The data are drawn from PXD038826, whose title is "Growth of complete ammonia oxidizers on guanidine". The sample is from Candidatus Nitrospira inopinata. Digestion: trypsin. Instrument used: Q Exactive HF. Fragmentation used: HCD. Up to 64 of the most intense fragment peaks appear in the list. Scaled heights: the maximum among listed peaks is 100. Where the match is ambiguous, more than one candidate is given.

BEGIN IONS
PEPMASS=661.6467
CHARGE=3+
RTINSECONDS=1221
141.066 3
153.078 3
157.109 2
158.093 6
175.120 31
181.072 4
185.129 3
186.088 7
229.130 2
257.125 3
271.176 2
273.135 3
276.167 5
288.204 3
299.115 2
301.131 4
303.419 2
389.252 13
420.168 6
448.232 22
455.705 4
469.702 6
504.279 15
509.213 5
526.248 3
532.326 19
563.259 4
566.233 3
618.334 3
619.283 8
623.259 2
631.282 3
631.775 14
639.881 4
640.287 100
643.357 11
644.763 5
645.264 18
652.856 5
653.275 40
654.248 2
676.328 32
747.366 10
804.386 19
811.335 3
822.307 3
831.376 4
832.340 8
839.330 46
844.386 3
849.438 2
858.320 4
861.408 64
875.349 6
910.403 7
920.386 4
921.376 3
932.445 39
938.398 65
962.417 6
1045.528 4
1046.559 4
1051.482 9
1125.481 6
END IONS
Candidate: NAADHGSGEVIAGGAGDDTIR 0.99
Modifications: none | Chemical formula: C79H127N27O33 | Error: +4.7 ppm | Explained intensity: 56% | Protein match: Haemolysin-type calcium binding-related domain-containing protein (NITINOP_3209, A0A0S4KVM6) | Protein positions: 285-305 | Organism: Candidatus Nitrospira
Peak identities: b10 = 938.398, y9 = 861.408, b9 = 839.330, y10 = 932.445, y6 = 676.328, y1 = 175.120, y8 = 804.386, y4 = 504.279, y3 = 389.252, y7 = 747.366, b11 = 1051.482, b2 = 186.088, a10 = 910.403, b9²⁺ = 420.168, a2 = 158.093, b10²⁺ = 469.702, b5 = 509.213, y11 = 1045.528, b10-H2O = 920.386, b9-NH3 = 822.307, b10-NH3 = 921.376, b6 = 566.233, y2 = 288.204, a9 = 811.335, y9-NH3 = 844.386, b3 = 257.125, b11²⁺ = 526.248, internal IA = 185.129, y2-NH3 = 271.176, a3 = 229.130, y1-H2O = 157.109